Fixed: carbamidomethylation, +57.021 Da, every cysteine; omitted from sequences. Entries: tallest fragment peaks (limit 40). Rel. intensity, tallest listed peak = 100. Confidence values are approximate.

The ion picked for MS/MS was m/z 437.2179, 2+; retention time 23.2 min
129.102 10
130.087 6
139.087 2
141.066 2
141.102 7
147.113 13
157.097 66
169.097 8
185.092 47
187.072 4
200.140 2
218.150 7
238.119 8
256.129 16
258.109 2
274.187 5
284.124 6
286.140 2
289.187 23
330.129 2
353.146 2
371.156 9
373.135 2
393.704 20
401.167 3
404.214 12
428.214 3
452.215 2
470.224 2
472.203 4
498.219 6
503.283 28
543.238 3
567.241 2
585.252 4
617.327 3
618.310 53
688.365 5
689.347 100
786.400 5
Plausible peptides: {"SPAN[+0.9840]VDAAK": 0.99}
Modifications: deamidation on N4; Elemental formula: C36H60N10O15; Share of listed intensity explained: 95%; Backbone bonds with an ion: 8 of 8; From protein: Ubiquitin-conjugating enzyme E2 G1 (UBE2G1, P62253); Location: 135-143; Taxon: Homo sapiens; Observed mass: 872.421 Da; Residues whose order the peaks leave open: none
Identified fragments:
y1+: 147.113
y2+: 218.150
y3+: 289.187
y4+: 404.214
y5+: 503.283
y6+: 618.310
y7+: 689.347
y8+: 786.400
y8++: 393.704
b2+: 185.092
b3+: 256.129
b4+: 371.156
b5+: 470.224
b6+: 585.252
y1-H2O+: 129.102
y1-NH3+: 130.087
y2-H2O+: 200.140
b3-H2O+: 238.119
b4-H2O+: 353.146
b5-H2O+: 452.215
b6-H2O+: 567.241
a2+: 157.097
p-H2O++: 428.214
PA-CO internal: 141.102
PA internal: 169.097
AN[+0.9840] internal: 187.072
DAA internal: 258.109
PAN[+0.9840] internal: 284.124
AN[+0.9840]V internal: 286.140
N[+0.9840]VD internal: 330.129
AN[+0.9840]VD internal: 401.167
PAN[+0.9840]VD internal: 498.219

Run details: Origin (species): Homo sapiens. Fragmentation: HCD.